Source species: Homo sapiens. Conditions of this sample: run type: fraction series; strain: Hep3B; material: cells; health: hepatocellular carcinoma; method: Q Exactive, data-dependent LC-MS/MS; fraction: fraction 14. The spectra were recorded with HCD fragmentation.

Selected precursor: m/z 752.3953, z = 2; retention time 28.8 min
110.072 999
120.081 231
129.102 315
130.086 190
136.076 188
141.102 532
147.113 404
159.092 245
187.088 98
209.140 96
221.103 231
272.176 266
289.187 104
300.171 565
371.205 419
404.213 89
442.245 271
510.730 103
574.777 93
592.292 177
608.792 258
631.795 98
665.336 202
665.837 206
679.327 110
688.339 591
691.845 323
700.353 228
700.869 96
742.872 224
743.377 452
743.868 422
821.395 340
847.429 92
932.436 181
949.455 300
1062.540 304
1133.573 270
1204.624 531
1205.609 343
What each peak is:
147.113	y1
289.187	y3
404.213	y4
592.292	y6
821.395	y8
949.455	y9
1062.540	y10
1133.573	y11
1204.624	y12
300.171	b2
371.205	b3
442.245	b4
129.102	y1-H2O
130.086	y1-NH3
932.436	y9-NH3
272.176	a2
743.377	precursor-H2O^2
743.868	precursor-NH3^2
159.092	W immonium
Peptide: IWAALQTQTSN(deam)AAK (prob. 99%)
Modifications: deamidation on N11 | Protein match: UDP-glucose:glycoprotein glucosyltransferase 1 (UGGT1, Q9NYU2) | Stretches of unproven order: I1-W2, T7-Q8, T9-S10